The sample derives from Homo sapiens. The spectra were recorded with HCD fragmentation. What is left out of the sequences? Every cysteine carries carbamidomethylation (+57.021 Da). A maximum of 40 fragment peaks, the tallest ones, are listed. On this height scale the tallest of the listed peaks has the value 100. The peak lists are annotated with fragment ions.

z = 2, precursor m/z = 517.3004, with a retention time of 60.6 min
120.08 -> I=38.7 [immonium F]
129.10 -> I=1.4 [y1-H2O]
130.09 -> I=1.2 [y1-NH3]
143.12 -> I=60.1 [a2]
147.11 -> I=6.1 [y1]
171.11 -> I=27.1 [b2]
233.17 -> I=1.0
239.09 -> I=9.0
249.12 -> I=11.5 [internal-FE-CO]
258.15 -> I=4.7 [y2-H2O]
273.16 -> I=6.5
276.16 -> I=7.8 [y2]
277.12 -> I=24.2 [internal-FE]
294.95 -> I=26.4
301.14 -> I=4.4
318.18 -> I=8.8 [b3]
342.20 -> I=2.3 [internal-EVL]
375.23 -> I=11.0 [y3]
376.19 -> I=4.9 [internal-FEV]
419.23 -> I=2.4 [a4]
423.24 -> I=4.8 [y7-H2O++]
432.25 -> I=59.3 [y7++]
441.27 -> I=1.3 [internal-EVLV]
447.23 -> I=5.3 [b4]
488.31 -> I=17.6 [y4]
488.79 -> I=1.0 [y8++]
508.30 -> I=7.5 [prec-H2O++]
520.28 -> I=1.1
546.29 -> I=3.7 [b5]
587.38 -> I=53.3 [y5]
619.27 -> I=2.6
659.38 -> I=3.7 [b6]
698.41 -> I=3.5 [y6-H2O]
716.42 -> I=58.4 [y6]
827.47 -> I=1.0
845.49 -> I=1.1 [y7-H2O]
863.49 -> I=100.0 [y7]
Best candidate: GLFEVLVEK
Estimated confidence: 0.99
Alternative assignments: none close
Modified residues: none
Calculated mass: 1032.5855 Da
Precursor error: +0.7 ppm
Bonds covered: 8 of 8
Protein: SRSF protein kinase 1 (SRPK1, Q96SB4)
Neutral mass: 1032.586 Da
Stretches of unproven order: none